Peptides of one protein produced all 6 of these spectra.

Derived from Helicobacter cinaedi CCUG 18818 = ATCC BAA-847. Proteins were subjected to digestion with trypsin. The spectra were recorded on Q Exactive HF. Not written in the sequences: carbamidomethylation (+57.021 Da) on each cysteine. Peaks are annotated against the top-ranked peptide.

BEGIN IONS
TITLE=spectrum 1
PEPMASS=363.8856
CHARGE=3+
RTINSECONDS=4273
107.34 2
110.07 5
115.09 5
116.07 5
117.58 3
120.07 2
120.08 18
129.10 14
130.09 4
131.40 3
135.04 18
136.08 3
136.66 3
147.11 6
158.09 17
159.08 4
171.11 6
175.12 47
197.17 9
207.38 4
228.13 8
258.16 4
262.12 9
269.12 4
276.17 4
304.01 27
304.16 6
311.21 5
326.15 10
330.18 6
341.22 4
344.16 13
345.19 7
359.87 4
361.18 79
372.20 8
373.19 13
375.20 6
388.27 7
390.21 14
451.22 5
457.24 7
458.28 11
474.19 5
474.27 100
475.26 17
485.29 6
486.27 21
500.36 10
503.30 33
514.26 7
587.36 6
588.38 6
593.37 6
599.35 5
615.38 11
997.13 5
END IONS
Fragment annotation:
| m/z | ion |
|---|---|
| 175.12 | y(1) |
| 304.16 | y(2) |
| 361.18 | y(3) |
| 474.27 | y(4) |
| 587.36 | y(5) |
| 276.17 | b(2) |
| 390.21 | b(3) |
| 503.30 | b(4) |
| 158.09 | y(1)-NH3 |
| 344.16 | y(3)-NH3 |
| 457.24 | y(4)-NH3 |
| 258.16 | b(2)-H2O |
| 373.19 | b(3)-NH3 |
| 485.29 | b(4)-H2O |
| 486.27 | b(4)-NH3 |
| 171.11 | internal-IG |
| 228.13 | internal-NL |
| 262.12 | internal-FN |
| 375.20 | internal-FNL |
| 120.08 | imm F |
Putative peptide: KFNLLIGER
P(correct): 99%

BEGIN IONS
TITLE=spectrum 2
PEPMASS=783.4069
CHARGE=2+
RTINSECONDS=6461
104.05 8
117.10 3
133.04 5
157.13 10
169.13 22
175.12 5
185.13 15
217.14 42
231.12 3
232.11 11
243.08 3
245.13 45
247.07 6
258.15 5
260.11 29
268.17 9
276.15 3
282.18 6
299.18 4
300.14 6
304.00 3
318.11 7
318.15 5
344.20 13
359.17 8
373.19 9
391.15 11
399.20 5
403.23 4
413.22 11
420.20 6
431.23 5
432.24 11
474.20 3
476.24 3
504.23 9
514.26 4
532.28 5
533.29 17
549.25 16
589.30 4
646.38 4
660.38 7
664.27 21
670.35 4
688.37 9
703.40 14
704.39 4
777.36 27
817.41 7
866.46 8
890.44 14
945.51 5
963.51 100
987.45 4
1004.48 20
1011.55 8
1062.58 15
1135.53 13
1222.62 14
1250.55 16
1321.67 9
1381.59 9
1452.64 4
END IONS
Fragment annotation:
| m/z | ion |
|---|---|
| 276.15 | y(2) |
| 432.24 | y(4) |
| 533.29 | y(5) |
| 646.38 | y(6) |
| 703.40 | y(7) |
| 866.46 | y(8) |
| 963.51 | y(9) |
| 1062.58 | y(10) |
| 1222.62 | y(11) |
| 1321.67 | y(12) |
| 245.13 | b(2) |
| 344.20 | b(3) |
| 504.23 | b(4) |
| 258.15 | y(2)-H2O |
| 945.51 | y(9)-H2O |
| 217.14 | a(2) |
| 476.24 | a(4) |
| 231.12 | internal-MV |
| 232.11 | internal-VC-CO |
| 260.11 | internal-VC |
| 359.17 | internal-VCV |
| 391.15 | internal-MVC |
| 431.23 | internal-PYGL |
| 589.30 | internal-PYGLTG |
| 104.05 | imm M |
| 133.04 | imm C(cam) |
Putative peptide: IMVCVPYGLTGVEK
P(correct): 99%
Probably co-isolated: IAMDMNLIDENMR [z=2] - y(1) 175.12, b(2) 185.13, y(3) 420.20, y(4) 549.25, y(5) 664.27, y(6) 777.36, y(7) 890.44, y(8) 1004.48, y(9) 1135.53, y(10) 1250.55, y(11) 1381.59

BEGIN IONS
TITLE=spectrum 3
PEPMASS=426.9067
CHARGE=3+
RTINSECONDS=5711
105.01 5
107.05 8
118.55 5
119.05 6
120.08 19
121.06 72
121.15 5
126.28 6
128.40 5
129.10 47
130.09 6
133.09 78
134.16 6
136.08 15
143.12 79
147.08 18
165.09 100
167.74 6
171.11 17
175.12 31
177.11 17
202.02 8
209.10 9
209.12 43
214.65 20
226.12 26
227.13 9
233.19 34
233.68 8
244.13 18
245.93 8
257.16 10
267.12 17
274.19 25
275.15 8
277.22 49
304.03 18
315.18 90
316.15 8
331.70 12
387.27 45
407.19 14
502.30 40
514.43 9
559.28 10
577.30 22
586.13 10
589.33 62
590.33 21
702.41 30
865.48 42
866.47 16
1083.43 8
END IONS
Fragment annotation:
| m/z | ion |
|---|---|
| 175.12 | y(1) |
| 274.19 | y(2) |
| 387.27 | y(3) |
| 502.30 | y(4) |
| 589.33 | y(5) |
| 702.41 | y(6) |
| 865.48 | y(7) |
| 171.11 | b(2) |
| 577.30 | b(5) |
| 257.16 | y(2)-NH3 |
| 143.12 | a(2) |
| 316.15 | internal-LSD |
| 407.19 | internal-DKY |
| 136.08 | imm Y |
Putative peptide: GLDKYLSDIVR
P(correct): 99%

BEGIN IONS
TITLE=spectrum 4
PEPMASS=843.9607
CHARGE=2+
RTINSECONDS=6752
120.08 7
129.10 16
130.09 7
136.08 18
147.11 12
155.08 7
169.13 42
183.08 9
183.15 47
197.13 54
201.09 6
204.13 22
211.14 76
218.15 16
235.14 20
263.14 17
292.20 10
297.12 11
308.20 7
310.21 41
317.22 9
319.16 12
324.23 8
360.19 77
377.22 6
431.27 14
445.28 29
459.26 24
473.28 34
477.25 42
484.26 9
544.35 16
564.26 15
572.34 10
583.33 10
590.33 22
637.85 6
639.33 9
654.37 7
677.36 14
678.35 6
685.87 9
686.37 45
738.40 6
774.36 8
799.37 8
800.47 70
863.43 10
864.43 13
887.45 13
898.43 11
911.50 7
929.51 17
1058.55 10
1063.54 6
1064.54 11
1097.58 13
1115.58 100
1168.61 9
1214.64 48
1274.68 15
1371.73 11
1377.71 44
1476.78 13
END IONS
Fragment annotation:
| m/z | ion |
|---|---|
| 147.11 | y(1) |
| 218.15 | y(2) |
| 317.22 | y(3) |
| 477.25 | y(4) |
| 590.33 | y(5) |
| 800.47 | y(7) |
| 929.51 | y(8) |
| 1058.55 | y(9) |
| 1115.58 | y(10) |
| 1214.64 | y(11) |
| 1377.71 | y(12) |
| 1476.78 | y(13) |
| 211.14 | b(2) |
| 310.21 | b(3) |
| 473.28 | b(4) |
| 572.34 | b(5) |
| 887.45 | b(8) |
| 1097.58 | b(10) |
| 129.10 | y(1)-H2O |
| 130.09 | y(1)-NH3 |
| 911.50 | y(8)-H2O |
| 292.20 | b(3)-H2O |
| 183.15 | a(2) |
| 445.28 | a(4) |
| 544.35 | a(5) |
| 169.13 | internal-PV-CO |
| 197.13 | internal-PV |
| 235.14 | internal-VY-CO |
| 263.14 | internal-VY |
| 324.23 | internal-PLL |
| 360.19 | internal-PVY |
| 459.26 | internal-PVYV |
| 484.26 | internal-PLLC |
| 583.33 | internal-PLLCV |
| 654.37 | internal-PLLCVA |
| 136.08 | imm Y |
Putative peptide: LPVYVGEEPLLCVAK
P(correct): 99%

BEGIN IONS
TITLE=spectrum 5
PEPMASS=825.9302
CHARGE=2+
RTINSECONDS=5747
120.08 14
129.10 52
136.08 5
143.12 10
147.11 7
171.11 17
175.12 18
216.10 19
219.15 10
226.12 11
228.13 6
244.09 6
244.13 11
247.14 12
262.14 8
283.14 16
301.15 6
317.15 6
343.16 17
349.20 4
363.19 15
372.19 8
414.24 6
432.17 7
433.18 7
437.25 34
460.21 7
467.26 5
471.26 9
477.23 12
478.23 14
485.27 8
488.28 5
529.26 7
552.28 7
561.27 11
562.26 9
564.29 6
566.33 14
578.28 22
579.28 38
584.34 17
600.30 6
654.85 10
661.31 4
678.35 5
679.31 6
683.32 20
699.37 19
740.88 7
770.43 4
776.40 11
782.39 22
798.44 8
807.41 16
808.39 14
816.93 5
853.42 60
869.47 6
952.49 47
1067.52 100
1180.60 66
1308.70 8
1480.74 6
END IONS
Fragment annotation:
| m/z | ion |
|---|---|
| 175.12 | y(1) |
| 437.25 | y(3) |
| 552.28 | y(4) |
| 683.32 | y(5) |
| 782.39 | y(6) |
| 853.42 | y(7) |
| 952.49 | y(8) |
| 1067.52 | y(9) |
| 1180.60 | y(10) |
| 1308.70 | y(11) |
| 654.85 | y(11)++ |
| 1480.74 | y(13) |
| 740.88 | y(13)++ |
| 776.40 | y(14)++ |
| 171.11 | b(2) |
| 228.13 | b(3) |
| 343.16 | b(4) |
| 471.26 | b(5) |
| 584.34 | b(6) |
| 699.37 | b(7) |
| 798.44 | b(8) |
| 869.47 | b(9) |
| 566.33 | b(6)-H2O |
| 143.12 | a(2) |
| 816.93 | precursor-H2O++ |
| 244.09 | internal-AGD |
| 244.13 | internal-DK |
| 301.15 | internal-GDK |
| 372.19 | internal-AGDK |
| 414.24 | internal-GDKL |
| 136.08 | imm Y |
Putative peptide: VAGDKLDVAVMDYVR
P(correct): 99%

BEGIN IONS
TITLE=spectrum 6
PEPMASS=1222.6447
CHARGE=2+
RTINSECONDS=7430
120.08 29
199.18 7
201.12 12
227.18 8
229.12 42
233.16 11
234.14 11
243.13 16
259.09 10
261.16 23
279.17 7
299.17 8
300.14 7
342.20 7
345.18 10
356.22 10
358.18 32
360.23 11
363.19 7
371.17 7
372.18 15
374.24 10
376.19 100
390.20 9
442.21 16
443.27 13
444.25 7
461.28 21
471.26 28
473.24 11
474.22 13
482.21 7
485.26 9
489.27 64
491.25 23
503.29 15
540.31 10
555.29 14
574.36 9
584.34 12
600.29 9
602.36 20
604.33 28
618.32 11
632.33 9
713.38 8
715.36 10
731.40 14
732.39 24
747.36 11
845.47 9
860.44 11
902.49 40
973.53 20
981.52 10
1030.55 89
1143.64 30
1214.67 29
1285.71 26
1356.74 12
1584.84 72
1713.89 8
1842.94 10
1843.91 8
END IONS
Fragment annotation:
| m/z | ion |
|---|---|
| 234.14 | y(2) |
| 363.19 | y(3) |
| 491.25 | y(4) |
| 604.33 | y(5) |
| 732.39 | y(6) |
| 845.47 | y(7) |
| 902.49 | y(8) |
| 973.53 | y(9) |
| 1030.55 | y(10) |
| 1143.64 | y(11) |
| 1214.67 | y(12) |
| 1285.71 | y(13) |
| 1356.74 | y(14) |
| 1584.84 | y(16) |
| 1713.89 | y(17) |
| 1842.94 | y(18) |
| 229.12 | b(2) |
| 376.19 | b(3) |
| 489.27 | b(4) |
| 602.36 | b(5) |
| 731.40 | b(6) |
| 860.44 | b(7) |
| 345.18 | y(3)-H2O |
| 473.24 | y(4)-H2O |
| 474.22 | y(4)-NH3 |
| 715.36 | y(6)-NH3 |
| 358.18 | b(3)-H2O |
| 471.26 | b(4)-H2O |
| 584.34 | b(5)-H2O |
| 713.38 | b(6)-H2O |
| 201.12 | a(2) |
| 461.28 | a(4) |
| 574.36 | a(5) |
| 199.18 | internal-LI-CO |
| 227.18 | internal-LI |
| 233.16 | internal-FL-CO |
| 243.13 | internal-IE |
| 259.09 | internal-EE |
| 261.16 | internal-FL |
| 299.17 | internal-GLQ |
| 300.14 | internal-PMA |
| 356.22 | internal-LIE |
| 360.23 | internal-VFL |
| 371.17 | internal-PMAA |
| 372.18 | internal-IEE |
| 374.24 | internal-FLI |
| 442.21 | internal-PMAAA |
| 485.26 | internal-LIEE |
| 503.29 | internal-FLIE |
| 555.29 | internal-PMAAAI |
| 120.08 | imm F |
Putative peptide: EVFLIEEPMAAAIGAGLQIQESK
P(correct): 99%

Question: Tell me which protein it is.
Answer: Cell shape-determining protein MreB (mreB, A0AAI8MQJ2).

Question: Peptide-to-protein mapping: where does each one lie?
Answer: IMVCVPYGLTGVEK (109-122), EVFLIEEPMAAAIGAGLQIQESK (136-158), VAGDKLDVAVMDYVR (188-202), KFNLLIGER (204-212), GLDKYLSDIVR (301-311), LPVYVGEEPLLCVAK (312-326).

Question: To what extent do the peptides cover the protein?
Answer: 87 of its 344 residues (25%).